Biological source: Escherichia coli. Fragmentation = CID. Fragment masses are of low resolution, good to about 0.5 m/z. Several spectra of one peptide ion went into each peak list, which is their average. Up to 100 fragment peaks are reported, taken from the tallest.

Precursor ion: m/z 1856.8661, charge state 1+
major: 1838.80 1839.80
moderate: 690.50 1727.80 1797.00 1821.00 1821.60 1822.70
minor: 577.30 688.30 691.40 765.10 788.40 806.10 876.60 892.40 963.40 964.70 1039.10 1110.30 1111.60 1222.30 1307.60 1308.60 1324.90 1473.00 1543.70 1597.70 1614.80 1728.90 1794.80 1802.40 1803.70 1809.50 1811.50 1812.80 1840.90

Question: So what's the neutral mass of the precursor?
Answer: The expression (m/z − 1.00728) × 1 evaluates to 1855.859 Da.

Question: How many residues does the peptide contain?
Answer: The peptide has 17 residues.

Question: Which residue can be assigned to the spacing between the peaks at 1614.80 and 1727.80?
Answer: Difference 113.00, in line with leucine or isoleucine (L/I) (residue mass 113.08).

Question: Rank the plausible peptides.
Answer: {"ELAAFSQFASDLDDATR": 0.99}

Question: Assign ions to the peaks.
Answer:
parent-H2O	1838.80
y6	690.50
y16	1727.80
y6 isotope	691.40
y14	1543.70
y15	1614.80
y9	963.40
y16 isotope	1728.90